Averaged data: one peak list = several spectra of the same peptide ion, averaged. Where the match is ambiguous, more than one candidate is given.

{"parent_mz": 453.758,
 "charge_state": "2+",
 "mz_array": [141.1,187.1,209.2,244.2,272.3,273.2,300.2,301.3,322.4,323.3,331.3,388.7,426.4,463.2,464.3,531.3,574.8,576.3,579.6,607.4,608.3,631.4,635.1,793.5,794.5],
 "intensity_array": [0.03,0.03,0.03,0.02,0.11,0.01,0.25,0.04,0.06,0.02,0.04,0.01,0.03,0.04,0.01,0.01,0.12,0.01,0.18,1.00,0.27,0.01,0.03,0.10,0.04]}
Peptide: IWYISPK 98%
Formula: C46H67N9O10
Calculated monoisotopic mass: 905.5011 Da
Matched intensity: 77%
Residues the ladder does not order: P6-K7
Peak annotations: {"y2": 244.2, "y3": 331.3, "y5": 607.4, "y6": 793.5, "b2": 300.2, "b3": 463.2, "b4": 576.3, "y4-H2O": 426.4, "a2": 272.3, "b3 M+1": 464.3, "y5 M+1": 608.3, "y6 M+1": 794.5}

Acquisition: Biological source: Escherichia coli. For these spectra the fragmentation method was CID. Expect fragment mass errors of up to 0.5 m/z.